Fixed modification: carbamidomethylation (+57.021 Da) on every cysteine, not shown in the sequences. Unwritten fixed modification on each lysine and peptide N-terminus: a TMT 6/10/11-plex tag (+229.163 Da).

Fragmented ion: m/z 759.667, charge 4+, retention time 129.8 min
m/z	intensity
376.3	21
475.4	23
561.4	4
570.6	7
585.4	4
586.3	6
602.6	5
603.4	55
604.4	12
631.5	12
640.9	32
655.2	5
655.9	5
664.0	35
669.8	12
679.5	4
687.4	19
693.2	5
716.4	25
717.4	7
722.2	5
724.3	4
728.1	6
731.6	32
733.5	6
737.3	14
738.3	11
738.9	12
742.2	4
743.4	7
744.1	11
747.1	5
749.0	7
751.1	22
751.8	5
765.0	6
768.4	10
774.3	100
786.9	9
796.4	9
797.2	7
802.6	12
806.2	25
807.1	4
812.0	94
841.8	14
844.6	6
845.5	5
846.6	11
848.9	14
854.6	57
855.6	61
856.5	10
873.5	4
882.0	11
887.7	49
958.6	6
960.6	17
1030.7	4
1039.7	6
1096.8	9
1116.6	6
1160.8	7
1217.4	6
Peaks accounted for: 376.3 = y1, 475.4 = y2, 585.4 = y3-H2O, 586.3 = y3-NH3, 603.4 = y3, 604.4 = y3 isotope, 640.9 = y15 3+ or b15 3+, 669.8 = b16 3+, 679.5 = b10 2+, 716.4 = y4, 717.4 = y4 isotope, 731.6 = b18 3+, 743.4 = b11 2+, 774.3 = b5 or b19 3+, 786.9 = b12 2+, 812.0 = b20 3+, 844.6 = y5, 846.6 = b13-H2O 2+, 854.6 = b21 3+, 855.6 = b13 2+, 887.7 = b22 3+, 958.6 = y6, 1039.7 = b17 2+, 1096.8 = b18 2+
Candidate: ALCAEADRLQQSHPLSANQIQVK (very strong, 99%)
Modifications: only the fixed ones; Chemical formula: C124[13C]8H221N37[15N]2O40S; Share of listed intensity explained: 63%; Observed mass: 3034.639 Da; Order taken from the database: A1-Q10, P14-S16

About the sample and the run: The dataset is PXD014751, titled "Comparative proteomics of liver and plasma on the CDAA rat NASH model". Material from Rattus norvegicus was analysed. The digesting enzyme was trypsin. Data were collected with CID fragmentation on Orbitrap Fusion Lumos. Fragments were measured at unit resolution, so match them within 0.5 m/z.